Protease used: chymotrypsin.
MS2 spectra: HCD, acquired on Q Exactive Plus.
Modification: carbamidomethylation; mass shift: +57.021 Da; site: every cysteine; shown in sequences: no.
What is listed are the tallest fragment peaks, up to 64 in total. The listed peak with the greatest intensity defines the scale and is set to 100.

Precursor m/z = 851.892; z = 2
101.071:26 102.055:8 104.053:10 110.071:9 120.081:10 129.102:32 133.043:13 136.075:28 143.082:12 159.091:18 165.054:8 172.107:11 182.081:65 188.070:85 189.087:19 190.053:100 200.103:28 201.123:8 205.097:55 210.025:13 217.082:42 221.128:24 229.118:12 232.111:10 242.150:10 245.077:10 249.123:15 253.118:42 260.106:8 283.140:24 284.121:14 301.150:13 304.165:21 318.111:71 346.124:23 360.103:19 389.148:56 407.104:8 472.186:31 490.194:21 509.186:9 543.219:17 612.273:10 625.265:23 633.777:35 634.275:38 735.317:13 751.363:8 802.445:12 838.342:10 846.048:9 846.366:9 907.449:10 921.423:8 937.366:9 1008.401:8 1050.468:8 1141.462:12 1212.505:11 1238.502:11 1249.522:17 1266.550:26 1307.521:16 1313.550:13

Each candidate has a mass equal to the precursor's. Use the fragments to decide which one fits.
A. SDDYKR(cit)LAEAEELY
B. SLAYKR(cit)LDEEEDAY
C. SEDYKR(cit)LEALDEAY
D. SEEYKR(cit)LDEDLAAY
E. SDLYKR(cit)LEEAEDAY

The answer is SEEYKR(cit)LDEDLAAY, option D. Looking at matched b and y ions, we get 1 for A, 3 for B, 3 for C, 8 for D and 2 for E.

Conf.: 0.90
Peak labels:
- 182.081: y1
- 253.118: y2
- 217.082: b2
- 634.275: b10^2+ M+1
- 633.777: b10^2+
- 136.075: immonium Y
- 1266.550: b10
- 625.265: b10-NH3^2+
- 346.124: b3
- 360.103: int(DED)
- 189.087: a2
- 1249.522: b10-NH3
- 907.449: b7
- 509.186: b4
- 102.055: immonium E